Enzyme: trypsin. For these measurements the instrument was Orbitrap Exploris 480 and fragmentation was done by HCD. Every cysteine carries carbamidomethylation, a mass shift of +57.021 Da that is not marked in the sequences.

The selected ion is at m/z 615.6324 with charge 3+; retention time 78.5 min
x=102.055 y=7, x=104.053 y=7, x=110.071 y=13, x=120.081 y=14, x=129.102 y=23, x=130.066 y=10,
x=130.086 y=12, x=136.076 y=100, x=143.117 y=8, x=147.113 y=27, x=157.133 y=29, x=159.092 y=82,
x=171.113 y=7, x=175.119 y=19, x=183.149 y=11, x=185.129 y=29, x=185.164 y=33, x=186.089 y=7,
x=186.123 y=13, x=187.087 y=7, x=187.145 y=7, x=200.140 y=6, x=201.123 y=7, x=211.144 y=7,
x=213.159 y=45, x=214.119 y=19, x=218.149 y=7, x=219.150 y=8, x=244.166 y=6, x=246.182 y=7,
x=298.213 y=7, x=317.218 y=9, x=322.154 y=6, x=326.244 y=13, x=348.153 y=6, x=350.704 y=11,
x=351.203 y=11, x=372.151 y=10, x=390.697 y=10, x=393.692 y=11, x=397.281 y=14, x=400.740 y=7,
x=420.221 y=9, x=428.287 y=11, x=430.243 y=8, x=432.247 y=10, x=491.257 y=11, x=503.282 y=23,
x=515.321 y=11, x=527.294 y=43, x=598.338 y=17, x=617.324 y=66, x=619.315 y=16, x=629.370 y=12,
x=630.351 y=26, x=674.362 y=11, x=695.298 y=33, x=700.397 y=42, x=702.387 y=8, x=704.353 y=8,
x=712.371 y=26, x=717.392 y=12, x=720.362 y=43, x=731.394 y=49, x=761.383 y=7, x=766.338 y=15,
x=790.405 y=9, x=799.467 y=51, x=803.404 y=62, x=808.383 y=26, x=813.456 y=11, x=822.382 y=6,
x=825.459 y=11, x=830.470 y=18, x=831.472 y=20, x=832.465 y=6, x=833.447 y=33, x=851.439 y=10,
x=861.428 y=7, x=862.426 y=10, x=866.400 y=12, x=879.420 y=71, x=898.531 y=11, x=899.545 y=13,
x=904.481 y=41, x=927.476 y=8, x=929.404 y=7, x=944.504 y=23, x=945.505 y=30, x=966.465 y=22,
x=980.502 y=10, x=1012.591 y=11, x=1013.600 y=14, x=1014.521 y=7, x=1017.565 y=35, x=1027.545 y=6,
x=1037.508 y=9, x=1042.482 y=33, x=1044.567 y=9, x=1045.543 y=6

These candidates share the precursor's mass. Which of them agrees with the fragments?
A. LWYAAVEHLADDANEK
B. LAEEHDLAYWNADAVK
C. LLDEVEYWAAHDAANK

B

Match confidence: confident, 99%
Assignments: imm E (102.055), imm H (110.071), y1-H2O (129.102), y1-NH3 (130.086), imm Y (136.076), y1 (147.113), a2 (157.133), imm W (159.092), b2 (185.129), y2 (246.182), y3 (317.218), b6 2+ (348.153), int(NADA) (372.151), y7-NH3 2+ (393.692), y4 (432.247), y5 (503.282), y6 (617.324), b6 (695.298), y7 (803.404), b7 (808.383), y15 2+ (866.400), b8 (879.420), y8 (966.465), y9 (1037.508), b9 (1042.482)
Further peaks fit a co-eluting peptide: VLLALTQAGTSR/2 at m/z 615.36, with y1 (175.119), b2 (213.159), b3 (326.244), b4 (397.281), y4 (420.221), y5 (491.257), y6 (619.315), y7 (720.362), y8 (833.447), y9 (904.481), y10 (1017.565)